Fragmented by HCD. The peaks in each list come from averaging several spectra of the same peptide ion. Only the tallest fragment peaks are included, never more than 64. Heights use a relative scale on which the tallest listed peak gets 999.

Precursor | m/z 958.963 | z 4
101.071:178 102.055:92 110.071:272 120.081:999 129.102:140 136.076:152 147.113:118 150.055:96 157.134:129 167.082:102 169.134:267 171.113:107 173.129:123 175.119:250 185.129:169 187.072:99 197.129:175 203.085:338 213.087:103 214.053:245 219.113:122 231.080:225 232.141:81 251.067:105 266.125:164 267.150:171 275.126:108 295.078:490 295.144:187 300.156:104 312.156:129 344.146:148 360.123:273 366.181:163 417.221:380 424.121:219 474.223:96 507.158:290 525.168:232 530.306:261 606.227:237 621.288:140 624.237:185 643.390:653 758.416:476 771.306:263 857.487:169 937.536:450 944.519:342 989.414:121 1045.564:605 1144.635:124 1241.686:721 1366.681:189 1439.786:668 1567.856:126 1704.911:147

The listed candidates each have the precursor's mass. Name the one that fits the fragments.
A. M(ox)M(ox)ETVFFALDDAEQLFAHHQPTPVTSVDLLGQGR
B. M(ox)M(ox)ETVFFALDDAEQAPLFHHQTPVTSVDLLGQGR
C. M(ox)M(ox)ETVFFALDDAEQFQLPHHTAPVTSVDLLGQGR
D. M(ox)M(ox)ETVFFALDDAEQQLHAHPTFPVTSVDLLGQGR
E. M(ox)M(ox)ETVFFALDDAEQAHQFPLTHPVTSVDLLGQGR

Choice A, M(ox)M(ox)ETVFFALDDAEQLFAHHQPTPVTSVDLLGQGR.

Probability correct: 99%
Explained peaks: 120.081 is immonium F; 1241.686 is y12; 1439.786 is y14; 643.390 is y6; 1045.564 is y10; 295.078 is b2; 758.416 is y7; 417.221 is y4; 944.519 is y9; 507.158 is b4-H2O; 360.123 is b3-CH4SO; 110.071 is immonium H; 169.134 is internal-PV-CO; 771.306 is b6; 530.306 is y5; 175.119 is y1; 606.227 is b5-H2O; 525.168 is b4; 231.080 is b2-CH4SO; 424.121 is b3; 295.144 is internal-FF; 624.237 is b5; 101.071 is immonium Q; 197.129 is internal-PV; 267.150 is internal-FF-CO; 185.129 is internal-AL; 857.487 is y8; 266.125 is internal-HQ; 366.181 is internal-FFA; 344.146 is internal-LDD; 1704.911 is y16; 157.134 is internal-AL-CO; 1567.856 is y15; 1144.635 is y11; 219.113 is internal-FA; 989.414 is b8; 275.126 is internal-HH; 171.113 is internal-LG; 300.156 is internal-ALD; 187.072 is internal-DA; 474.223 is internal-AHHQ; 102.055 is immonium E; 232.141 is y2